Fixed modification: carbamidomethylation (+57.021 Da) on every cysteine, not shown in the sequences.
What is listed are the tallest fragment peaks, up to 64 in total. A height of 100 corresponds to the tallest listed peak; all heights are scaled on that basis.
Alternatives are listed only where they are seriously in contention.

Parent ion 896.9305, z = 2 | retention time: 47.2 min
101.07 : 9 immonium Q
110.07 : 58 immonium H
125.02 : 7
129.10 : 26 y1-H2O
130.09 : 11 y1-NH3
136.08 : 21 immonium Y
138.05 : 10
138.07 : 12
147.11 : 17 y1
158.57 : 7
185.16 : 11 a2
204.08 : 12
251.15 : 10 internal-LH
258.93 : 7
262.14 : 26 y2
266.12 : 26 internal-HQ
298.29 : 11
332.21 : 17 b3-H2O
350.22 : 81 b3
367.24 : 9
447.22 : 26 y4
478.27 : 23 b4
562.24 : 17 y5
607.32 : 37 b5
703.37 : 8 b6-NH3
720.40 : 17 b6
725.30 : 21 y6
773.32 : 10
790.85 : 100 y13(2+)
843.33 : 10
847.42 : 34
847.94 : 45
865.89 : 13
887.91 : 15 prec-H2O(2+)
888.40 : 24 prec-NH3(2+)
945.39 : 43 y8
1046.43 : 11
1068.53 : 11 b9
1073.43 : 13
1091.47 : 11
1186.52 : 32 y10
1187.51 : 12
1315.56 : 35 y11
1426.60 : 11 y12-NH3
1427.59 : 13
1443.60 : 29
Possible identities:
1. VLHQELQGYYDNADK (prob. 0.99)
Formula: C79H117N21O27
Monoisotopic mass: 1791.8428 Da
Precursor error: +2.0 ppm
Share of listed intensity explained: 73%
Cleavages seen: 11 of 14
Protein: Angiomotin-like protein 1 (AMOTL1, Q8IY63)
Species: Homo sapiens
Neutral mass: 1791.846 Da
Residues the ladder does not order: V1-L2, G8-Y9, N12-A13

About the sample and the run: Organism: Homo sapiens. The sample: material: cells; treatment: bait: FLAG-S-USP46; extract: tandem affinity purification (anti-FLAG then S-protein). The protease here was trypsin. The mass spectrometer used was Q Exactive, with HCD as the fragmentation method.